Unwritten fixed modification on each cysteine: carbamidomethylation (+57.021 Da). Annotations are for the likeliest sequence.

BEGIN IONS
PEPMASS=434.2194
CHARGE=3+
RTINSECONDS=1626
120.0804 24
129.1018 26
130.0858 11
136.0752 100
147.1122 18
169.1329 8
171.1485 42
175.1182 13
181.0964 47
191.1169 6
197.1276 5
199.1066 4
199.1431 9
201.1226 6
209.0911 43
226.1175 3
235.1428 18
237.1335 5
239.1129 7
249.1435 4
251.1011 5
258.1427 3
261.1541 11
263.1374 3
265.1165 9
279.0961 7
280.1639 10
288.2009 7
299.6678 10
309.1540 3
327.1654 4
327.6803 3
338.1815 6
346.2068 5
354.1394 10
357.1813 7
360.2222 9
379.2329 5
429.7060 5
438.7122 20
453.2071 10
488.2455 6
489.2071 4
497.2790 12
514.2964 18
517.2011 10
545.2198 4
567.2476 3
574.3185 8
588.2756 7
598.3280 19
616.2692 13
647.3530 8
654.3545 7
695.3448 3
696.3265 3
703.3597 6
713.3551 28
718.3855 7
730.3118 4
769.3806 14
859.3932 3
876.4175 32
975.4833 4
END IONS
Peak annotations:
y1 +K	147.1122
y2 +N	261.1541
y3 +V	360.2222
y4 +H	497.2790
y4++	249.1435
y5 +T	598.3280
y5++	299.6678
y6 +D	713.3551
y6++	357.1813
y7 +Y	876.4175
y7++	438.7122
y8 +V	975.4833
y8++	488.2455
y1-H2O	129.1018
y1-NH3	130.0858
y6-H2O	695.3448
y6-NH3	696.3265
y7-NH3	859.3932
y7-H2O++	429.7060
b2-H2O	209.0911
a2	199.1066
PV-CO internal	169.1329
VV-CO internal	171.1485
PV internal	197.1276
VV internal	199.1431
VY-CO internal	235.1428
HV internal	237.1335
TH internal	239.1129
YD-CO internal	251.1011
VY internal	263.1374
YD internal	279.0961
THV internal	338.1815
DTH internal	354.1394
DTHV internal	453.2071
YDTH internal	517.2011
immonium Y	136.0752
Best hit: EPVVYDTHVNK
Confidence in the match: confident, 99%
Modifications: none
Molecular formula: C58H89N15O19
Precursor error: -7.3 ppm
Protein match: Titin (Ttn, A2ASS6)
Species: Mus musculus
Precursor neutral mass: 1299.636 Da

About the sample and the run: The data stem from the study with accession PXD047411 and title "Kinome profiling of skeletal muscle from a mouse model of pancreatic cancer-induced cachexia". Organism(s): Mus musculus. Experimental condition: strain: C57BL/6J; material: quadriceps muscle; extract: multiplexed kinase inhibitor bead enrichment. Proteins were subjected to digestion with trypsin. The fragmentation method was HCD, and the measurements were made on Q Exactive HF.